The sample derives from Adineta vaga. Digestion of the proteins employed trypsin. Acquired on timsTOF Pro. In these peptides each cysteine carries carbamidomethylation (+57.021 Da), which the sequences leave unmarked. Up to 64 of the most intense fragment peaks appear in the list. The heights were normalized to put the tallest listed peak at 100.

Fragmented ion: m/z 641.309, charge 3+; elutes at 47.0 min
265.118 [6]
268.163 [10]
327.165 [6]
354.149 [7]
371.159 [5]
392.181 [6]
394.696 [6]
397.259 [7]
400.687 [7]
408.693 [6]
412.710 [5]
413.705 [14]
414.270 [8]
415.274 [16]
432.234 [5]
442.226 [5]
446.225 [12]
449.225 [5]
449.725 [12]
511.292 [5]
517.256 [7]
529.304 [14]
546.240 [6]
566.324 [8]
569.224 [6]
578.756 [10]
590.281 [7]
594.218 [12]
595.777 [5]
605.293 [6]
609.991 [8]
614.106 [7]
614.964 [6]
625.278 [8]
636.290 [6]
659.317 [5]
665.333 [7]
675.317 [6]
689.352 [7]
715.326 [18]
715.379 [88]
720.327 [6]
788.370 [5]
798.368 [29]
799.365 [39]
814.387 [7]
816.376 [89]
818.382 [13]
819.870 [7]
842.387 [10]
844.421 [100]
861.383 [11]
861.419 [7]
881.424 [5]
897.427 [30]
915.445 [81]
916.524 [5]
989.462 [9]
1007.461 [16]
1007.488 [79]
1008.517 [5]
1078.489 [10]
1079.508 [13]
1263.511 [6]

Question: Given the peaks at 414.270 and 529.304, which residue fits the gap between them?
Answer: The residue mass of aspartate (D) is 115.027, which matches the gap of 115.034.

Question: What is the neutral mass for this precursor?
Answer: Neutral mass: 1920.905 Da; formula: (m/z − 1.00728) × 3.

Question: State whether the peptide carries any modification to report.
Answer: Negative.

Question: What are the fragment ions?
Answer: 414.270 y4; 529.304 y5 +D; 715.379 y6 +W; 844.421 y7 +E; 1007.488 y8 +Y; 446.225 b4; 715.326 b7 +PDG; 816.376 b8 +T; 408.693 b8^2; 915.445 b9 +V; 511.292 y5-H2O; 413.705 y7-H2O^2; 798.368 b8-H2O; 897.427 b9-H2O; 449.225 b9-H2O^2; 371.159 int(PDGT); 392.181 int(VYE); 594.218 int(YEWD)

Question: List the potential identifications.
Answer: {"TKTDPDGTVYEWDPAVK": "99%"}

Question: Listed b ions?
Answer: b4, b7, b8 and b9.

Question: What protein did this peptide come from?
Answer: RRM domain-containing protein (EDS130_LOCUS18871, A0A814MKF1, Adineta ricciae), residues 73 to 89 (other genes whose proteins hold it: 6).

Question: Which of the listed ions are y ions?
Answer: y4, y5, y6, y7 and y8.

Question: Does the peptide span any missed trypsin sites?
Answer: 1, after K2.